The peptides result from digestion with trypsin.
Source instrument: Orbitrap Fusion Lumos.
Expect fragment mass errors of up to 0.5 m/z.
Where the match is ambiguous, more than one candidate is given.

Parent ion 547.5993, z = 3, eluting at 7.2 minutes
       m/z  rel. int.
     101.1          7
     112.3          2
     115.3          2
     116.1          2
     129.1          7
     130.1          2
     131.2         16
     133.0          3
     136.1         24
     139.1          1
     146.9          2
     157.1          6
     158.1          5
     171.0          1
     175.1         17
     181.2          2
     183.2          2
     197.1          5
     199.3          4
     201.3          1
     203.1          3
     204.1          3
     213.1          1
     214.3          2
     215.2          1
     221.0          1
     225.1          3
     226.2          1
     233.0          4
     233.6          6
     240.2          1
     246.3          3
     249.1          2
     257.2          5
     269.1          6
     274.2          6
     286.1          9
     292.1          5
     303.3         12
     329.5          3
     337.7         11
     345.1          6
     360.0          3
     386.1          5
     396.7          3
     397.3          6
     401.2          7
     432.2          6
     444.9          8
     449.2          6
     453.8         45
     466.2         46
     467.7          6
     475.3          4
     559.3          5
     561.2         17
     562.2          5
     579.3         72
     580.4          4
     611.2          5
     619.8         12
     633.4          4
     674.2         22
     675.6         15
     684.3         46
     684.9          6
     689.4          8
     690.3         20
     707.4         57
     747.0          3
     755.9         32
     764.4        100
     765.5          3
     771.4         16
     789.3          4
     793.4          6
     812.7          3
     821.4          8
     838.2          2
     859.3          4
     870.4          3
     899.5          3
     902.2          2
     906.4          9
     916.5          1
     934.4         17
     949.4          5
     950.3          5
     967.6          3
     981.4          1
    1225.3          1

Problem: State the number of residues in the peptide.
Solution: 12 residues in total.

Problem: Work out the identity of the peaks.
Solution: 175.1 [y1] | 303.3 [y2] | 466.2 [y3] | 233.6 [y3²⁺] | 579.3 [y4] | 707.4 [y5] | 870.4 [y6] | 967.6 [y7] | 619.8 [y9²⁺] | 684.3 [y10²⁺] | 764.4 [y11²⁺] | 274.2 [b2] | 559.3 [b4] | 674.2 [b5] | 337.7 [b5²⁺] | 771.4 [b6] | 934.4 [b7] | 467.7 [b7²⁺] | 157.1 [y1-H2O] | 286.1 [y2-NH3] | 449.2 [y3-NH3] | 689.4 [y5-H2O] | 690.3 [y5-NH3] | 906.4 [a7] | 675.6 [y10-H2O²⁺ or y10-NH3²⁺] | 136.1 [Imm-Y] | 580.4 [y4+i]

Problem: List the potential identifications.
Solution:
1. LC(+57.02)ERDPYQLYQR	very strong